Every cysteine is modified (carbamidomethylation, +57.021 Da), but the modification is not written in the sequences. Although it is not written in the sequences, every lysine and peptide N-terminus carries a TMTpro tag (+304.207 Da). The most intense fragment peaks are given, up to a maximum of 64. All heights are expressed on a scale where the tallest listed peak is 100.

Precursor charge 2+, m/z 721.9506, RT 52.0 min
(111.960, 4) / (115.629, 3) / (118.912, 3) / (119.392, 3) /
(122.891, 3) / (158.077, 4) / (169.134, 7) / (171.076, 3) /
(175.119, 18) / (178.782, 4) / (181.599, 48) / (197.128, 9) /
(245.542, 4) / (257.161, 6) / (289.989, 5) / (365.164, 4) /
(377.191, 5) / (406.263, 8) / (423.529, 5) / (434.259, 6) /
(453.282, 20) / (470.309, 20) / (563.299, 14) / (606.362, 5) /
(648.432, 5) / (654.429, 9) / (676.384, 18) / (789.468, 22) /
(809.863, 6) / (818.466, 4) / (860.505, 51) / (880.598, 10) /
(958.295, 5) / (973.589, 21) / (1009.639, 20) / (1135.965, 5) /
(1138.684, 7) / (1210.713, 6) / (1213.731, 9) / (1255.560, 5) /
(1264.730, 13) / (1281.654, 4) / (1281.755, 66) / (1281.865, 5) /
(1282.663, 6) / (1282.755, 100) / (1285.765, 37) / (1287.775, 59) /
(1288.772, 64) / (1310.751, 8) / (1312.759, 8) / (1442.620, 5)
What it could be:
#1 EELLAIPVVR (99%)
Mods: only the fixed ones | Calculated mass: 1441.8829 Da | Explained intensity: 31% | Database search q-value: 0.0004 | Protein: Bifunctional glutamate/proline--tRNA ligase (Eprs1, Q8CGC7) | Protein positions: 1198-1207 | Measured neutral mass: 1441.887 Da | Specificity: one end was not made by the enzyme
Matched peaks: y1 +R at 175.12, y4 +PVV at 470.31, y6 +AI at 654.43, y8 +LL at 880.60, y9 +E at 1009.64, b1 +E at 434.26, b2 +E at 563.30, b3 +L at 676.38, b4 +L at 789.47, b5 +A at 860.51, b6 +I at 973.59, y2-NH3 at 257.16, y4-NH3 at 453.28, a1 at 406.26

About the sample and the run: Sample: Mus musculus. The proteins were cleaved with trypsin. Instrument = Orbitrap Eclipse; fragmentation = HCD.